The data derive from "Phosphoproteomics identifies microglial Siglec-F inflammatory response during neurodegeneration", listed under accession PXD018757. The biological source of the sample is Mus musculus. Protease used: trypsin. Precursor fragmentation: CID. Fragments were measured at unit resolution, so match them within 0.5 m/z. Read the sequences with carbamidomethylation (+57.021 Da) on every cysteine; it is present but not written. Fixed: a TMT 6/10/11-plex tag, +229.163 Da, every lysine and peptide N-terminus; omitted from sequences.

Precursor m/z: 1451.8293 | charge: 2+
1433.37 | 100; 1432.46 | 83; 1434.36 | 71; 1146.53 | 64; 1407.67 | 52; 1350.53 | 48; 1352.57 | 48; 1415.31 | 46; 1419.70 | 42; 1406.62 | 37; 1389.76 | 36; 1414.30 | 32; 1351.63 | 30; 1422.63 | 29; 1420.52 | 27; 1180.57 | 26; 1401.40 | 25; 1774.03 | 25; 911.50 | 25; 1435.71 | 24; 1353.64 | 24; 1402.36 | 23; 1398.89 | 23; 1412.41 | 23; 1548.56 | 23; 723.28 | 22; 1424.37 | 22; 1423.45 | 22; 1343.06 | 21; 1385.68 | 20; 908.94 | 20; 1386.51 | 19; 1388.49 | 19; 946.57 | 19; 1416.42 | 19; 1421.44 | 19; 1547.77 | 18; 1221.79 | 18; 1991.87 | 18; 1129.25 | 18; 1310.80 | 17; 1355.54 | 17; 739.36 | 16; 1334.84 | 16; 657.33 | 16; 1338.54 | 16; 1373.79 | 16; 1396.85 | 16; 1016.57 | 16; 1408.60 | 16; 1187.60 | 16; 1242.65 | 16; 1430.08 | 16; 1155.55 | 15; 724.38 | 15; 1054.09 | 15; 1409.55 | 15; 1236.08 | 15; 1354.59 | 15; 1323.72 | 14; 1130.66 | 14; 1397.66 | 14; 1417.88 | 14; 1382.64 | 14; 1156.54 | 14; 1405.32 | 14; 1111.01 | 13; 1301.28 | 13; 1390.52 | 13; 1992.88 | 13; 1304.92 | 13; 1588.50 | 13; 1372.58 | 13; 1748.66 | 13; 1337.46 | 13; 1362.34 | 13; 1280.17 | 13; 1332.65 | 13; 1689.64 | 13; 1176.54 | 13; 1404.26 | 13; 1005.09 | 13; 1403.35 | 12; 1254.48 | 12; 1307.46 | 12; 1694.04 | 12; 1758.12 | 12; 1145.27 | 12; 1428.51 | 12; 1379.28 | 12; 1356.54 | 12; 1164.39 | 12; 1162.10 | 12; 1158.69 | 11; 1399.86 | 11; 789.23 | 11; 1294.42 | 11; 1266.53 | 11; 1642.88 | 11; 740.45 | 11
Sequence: LIAVIGDEDTVTGFLLGGIGELNK
Match confidence: 90%
Alternatives: none close
PTMs: only the fixed ones
Formula: C126[13C]8H222N28[15N]2O40
Precursor mass error: -1.0 ppm
Share of listed intensity explained: 13%
Bonds covered: 10 of 23
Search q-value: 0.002
Residues the ladder does not order: L1-I5, E8-D9, T10-V11, T12-G13, G17-I19, G20-K24
Fragment matches:
mz,ion
739.36,b_5+
789.23,y_5+
911.50,b_7+
1016.57,y_8+
1054.09,y_18++
1155.55,b_9+
1156.54,b_9+ isotope
1242.65,y_10+
1355.54,b_11+
1356.54,b_11+ isotope
1389.76,y_11+
1547.77,y_13+
1642.88,b_14-H2O+
1774.03,b_15+
1991.87,y_17+
1992.88,y_17+ isotope